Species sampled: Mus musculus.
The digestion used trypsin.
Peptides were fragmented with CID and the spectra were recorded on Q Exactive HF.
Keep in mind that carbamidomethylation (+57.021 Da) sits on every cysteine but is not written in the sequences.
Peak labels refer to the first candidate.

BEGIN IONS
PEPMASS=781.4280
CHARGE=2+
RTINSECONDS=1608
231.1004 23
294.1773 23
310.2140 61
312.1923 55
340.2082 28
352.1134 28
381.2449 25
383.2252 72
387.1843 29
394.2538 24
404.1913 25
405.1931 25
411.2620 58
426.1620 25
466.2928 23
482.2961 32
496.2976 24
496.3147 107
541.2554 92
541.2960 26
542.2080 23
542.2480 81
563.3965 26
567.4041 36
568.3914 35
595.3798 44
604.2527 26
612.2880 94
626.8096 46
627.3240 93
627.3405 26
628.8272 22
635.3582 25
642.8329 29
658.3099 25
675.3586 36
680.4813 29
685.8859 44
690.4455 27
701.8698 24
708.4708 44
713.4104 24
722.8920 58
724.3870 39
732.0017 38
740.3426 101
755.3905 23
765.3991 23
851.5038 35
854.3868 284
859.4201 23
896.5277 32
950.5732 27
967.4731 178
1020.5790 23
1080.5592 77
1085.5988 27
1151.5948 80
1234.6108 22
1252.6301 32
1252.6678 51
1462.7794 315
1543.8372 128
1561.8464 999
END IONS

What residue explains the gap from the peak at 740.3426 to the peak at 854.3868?
Gap of 114.0442 observed, consistent with residue mass 114.0429 for asparagine (N).

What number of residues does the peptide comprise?
Its length is 14 residues.

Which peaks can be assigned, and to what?
y(3) +NDR 404.1913, y(4) +H 541.2554, y(5) +A 612.2880, y(6) +Q 740.3426, y(7) +N 854.3868, y(8) +L 967.4731, y(9) +L 1080.5592, y(10) +A 1151.5948, y(11) +T 1252.6301, y(13) +PL 1462.7794, b(3) +VPL 310.2140, b(4) +T 411.2620, b(5) +A 482.2961, b(6) +L 595.3798, b(7) +L 708.4708, b(9) +NQ 950.5732, y(11)-H2O 1234.6108, y(13)-H2O²⁺ 722.8920, b(7)-H2O 690.4455, precursor 1561.8464, internal PLT 312.1923, internal PLTAL 496.3147

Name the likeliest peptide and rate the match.
#1 VPLTALLNQAHNDR: 0.99

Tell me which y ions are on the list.
y3, y4, y5, y6, y7, y8, y9, y10, y11 and y13.

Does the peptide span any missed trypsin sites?
None were missed.

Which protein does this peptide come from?
TRIO and F-actin-binding protein (Triobp, Q99KW3), residues 1694 to 1707.